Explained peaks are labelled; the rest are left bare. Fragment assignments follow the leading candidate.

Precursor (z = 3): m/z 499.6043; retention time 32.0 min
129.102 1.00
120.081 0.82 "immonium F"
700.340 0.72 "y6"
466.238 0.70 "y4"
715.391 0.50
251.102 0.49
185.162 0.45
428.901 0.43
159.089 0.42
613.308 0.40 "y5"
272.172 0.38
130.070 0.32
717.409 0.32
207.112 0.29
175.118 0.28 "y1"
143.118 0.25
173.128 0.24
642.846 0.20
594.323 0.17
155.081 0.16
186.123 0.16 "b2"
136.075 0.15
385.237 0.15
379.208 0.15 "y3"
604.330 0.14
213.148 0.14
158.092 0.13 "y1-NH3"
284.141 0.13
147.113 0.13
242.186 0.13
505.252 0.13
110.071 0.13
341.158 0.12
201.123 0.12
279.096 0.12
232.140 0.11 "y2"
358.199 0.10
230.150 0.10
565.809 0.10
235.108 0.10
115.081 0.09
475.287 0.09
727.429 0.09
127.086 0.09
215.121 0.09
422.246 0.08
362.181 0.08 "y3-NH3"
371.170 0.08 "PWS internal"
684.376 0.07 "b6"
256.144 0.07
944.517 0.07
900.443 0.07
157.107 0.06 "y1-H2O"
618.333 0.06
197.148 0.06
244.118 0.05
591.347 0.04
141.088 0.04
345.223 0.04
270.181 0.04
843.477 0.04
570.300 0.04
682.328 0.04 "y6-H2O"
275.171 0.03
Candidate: GKKPWSLSFSFGR
Confidence in the match: 99%
Other possibilities: -
Modified residues: none
Formula: C71H105N19O17
Monoisotopic mass: 1495.7936 Da
Error: -1.7 ppm
Explained intensity: 30%
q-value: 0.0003
Order not fixed by the main ion series: G1-K2, K3-S6

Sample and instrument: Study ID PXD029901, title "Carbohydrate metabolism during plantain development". Sample organism: Musa AAB Group. Fruit pulp proteomes of two plantain banana cultivars were followed from bunch emergence to maturity to study starch and sugar synthesis and breakdown. Five plants per cultivar were sampled repeatedly, one fruit per plant, at successive weeks after bunch emergence (6 to 12 weeks analysed by proteomics), combined with metabolite quantification and flux modelling. Recorded for this sample: material: fruit pulp; extract: phenol extraction, ammonium acetate precipitation, tryptic digest. Protease for the digest: trypsin. These spectra were measured on Q Exactive.